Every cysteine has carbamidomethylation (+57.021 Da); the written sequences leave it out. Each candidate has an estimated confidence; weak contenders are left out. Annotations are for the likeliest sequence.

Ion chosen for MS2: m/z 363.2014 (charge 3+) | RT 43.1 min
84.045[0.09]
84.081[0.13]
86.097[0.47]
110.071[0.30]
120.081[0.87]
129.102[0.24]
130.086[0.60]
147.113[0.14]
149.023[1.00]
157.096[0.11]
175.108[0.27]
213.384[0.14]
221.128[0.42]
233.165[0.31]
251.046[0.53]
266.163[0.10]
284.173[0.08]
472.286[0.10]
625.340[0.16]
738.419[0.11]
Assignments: 147.113 y1 +K; 284.173 y2 +H; 625.340 y5 +NNL; 738.419 y6 +L; 129.102 y1-H2O; 130.086 y1-NH3; 266.163 y2-H2O; 175.108 a2; 84.081 imm K-NH3; 86.097 imm L/I; 110.071 imm H; 120.081 imm F
Leading candidate: TTFLNNLHK (prob. 0.99)
PTMs: none
Precursor mass error: +0.2 ppm
Bonds covered: 4 of 8
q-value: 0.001
Measured neutral mass: 1086.582 Da
Order not shown by the fragments: T1-F3, N5-L7

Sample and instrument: Species: Microbacterium sp. Sample conditions: strain: Viu2A. Cleavage enzyme: trypsin. Note that the instrument was Q Exactive HF.